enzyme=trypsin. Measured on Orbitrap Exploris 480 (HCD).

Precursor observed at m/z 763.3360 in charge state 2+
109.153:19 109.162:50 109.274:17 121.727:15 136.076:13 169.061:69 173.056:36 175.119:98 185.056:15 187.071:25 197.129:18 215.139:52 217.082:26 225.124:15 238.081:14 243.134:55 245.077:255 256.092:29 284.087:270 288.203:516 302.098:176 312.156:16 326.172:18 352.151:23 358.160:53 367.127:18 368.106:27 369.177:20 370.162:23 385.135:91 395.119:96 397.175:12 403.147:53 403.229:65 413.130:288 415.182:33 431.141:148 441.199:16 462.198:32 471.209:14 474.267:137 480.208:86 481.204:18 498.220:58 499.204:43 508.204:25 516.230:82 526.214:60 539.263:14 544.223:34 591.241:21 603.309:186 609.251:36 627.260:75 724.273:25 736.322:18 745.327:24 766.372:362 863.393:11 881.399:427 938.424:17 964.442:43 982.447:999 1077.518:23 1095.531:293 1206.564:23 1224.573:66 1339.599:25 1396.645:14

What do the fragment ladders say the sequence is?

Converting the precursor at m/z 763.3360 (2+) to neutral mass gives 1524.657 Da.

The y ions, taken from the C-terminus, build up from water plus a proton (19.018):
y1 175.119: +156.101 = R
y2 288.203: +113.084 = L/I
y3 403.229: +115.026 = D
y4 474.267: +71.038 = A
y5 603.309: +129.042 = E
y6 766.372: +163.063 = Y
y7 881.399: +115.027 = D
y8 982.447: +101.048 = T
y9 1095.531: +113.084 = L/I
y10 1224.573: +129.042 = E
y11 1339.599: +115.026 = D
From the last y ion up to MH+: 186.07 = a gap (could be W, or A + D, or E + G, in either order)

Reading from the N-terminal end, the b series starts at a proton (1.007):
b 187.071: +186.064 = a gap (could be W, or A + D, or E + G, in either order)
b 302.098: +115.027 = D
b 431.141: +129.043 = E
b 544.223: +113.082 = L/I

Together the steps give [186.064]DELTDYEADLR, with each open stretch written as its mass. L = Leu or Ile.

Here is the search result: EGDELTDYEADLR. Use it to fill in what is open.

186.064: EG, 186.064 by calculation
Whole peptide: calculated 1524.658 Da, measured 1524.657.

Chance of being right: 99%
Assignments: [(136.076, "Y immonium"), (169.061, "b2-H2O"), (173.056, "int. GD"), (175.119, "y1"), (187.071, "b2"), (197.129, "int. LT-H2O"), (215.139, "int. LT"), (217.082, "int. TD"), (225.124, "int. EL-H2O"), (243.134, "int. EL"), (245.077, "int. DE"), (284.087, "b3-H2O"), (288.203, "y2"), (302.098, "b3"), (358.160, "int. DEL"), (403.147, "a4"), (403.229, "y3"), (413.130, "b4-H2O"), (415.182, "int. GDEL"), (431.141, "b4"), (441.199, "y7++"), (474.267, "y4"), (516.230, "a5"), (526.214, "b5-H2O"), (539.263, "y9-H2O++"), (544.223, "b5"), (603.309, "y5"), (627.260, "b6-H2O"), (766.372, "y6"), (863.393, "y7-H2O"), (881.399, "y7"), (964.442, "y8-H2O"), (982.447, "y8"), (1077.518, "y9-H2O"), (1095.531, "y9"), (1206.564, "y10-H2O"), (1224.573, "y10"), (1339.599, "y11")]